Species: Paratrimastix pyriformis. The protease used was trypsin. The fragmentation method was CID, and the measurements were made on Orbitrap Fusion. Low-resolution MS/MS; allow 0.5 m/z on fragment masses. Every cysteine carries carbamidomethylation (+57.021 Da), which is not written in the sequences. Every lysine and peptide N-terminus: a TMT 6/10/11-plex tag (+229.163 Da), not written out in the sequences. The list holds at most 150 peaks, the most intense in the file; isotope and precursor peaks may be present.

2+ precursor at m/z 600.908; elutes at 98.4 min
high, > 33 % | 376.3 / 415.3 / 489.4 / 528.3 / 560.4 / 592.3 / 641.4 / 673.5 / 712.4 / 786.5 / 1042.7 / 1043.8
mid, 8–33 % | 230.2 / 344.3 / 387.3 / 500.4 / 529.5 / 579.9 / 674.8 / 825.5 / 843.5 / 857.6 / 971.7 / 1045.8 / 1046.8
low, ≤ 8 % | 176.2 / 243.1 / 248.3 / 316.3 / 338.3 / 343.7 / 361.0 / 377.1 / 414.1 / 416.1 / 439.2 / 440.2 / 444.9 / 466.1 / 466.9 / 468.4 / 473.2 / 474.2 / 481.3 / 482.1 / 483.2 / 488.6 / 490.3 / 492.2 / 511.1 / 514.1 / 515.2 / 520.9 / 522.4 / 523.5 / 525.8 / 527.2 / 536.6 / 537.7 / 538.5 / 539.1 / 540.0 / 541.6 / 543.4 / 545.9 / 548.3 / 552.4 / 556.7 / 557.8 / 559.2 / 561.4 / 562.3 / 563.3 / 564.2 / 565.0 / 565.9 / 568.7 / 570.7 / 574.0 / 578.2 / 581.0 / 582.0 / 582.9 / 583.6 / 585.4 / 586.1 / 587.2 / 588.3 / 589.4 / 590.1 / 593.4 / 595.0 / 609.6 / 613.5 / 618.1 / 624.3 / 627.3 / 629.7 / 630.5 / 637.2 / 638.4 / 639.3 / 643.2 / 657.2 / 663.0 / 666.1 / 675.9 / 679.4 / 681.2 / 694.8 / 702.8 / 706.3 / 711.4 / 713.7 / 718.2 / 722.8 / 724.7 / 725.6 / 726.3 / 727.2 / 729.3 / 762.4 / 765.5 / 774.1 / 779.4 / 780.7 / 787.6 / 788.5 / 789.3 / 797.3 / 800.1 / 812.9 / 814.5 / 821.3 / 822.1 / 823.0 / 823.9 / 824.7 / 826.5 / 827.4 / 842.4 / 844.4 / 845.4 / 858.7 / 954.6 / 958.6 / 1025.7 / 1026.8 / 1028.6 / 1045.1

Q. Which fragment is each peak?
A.
y1 +K: 376.3
y2 +L: 489.4
y3 +A: 560.4
y4 +I: 673.5
y5 +L: 786.5
y6 +A: 857.6
b1 +N: 344.3
b2 +A: 415.3
b3 +L: 528.3
b4 +I: 641.4
b5 +A: 712.4
b6 +L: 825.5
b4-NH3: 624.3
a2: 387.3
a3: 500.4
prec-H2O²⁺: 592.3
b2 isotope: 416.1
y2 isotope: 490.3
b3 isotope: 529.5
y3 isotope: 561.4
y5 isotope: 787.6
b6 isotope: 826.5
y6 isotope: 858.7

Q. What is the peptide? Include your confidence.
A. NALIALK
Chance of being right: 99%

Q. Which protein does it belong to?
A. Charged multivesicular body protein 6 (PAPYR_4089, A0ABQ8UKF6), residues 249 to 255.

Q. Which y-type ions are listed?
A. y1, y2, y3, y4, y5 and y6.

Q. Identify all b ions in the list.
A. b1, b2, b3, b4, b5 and b6.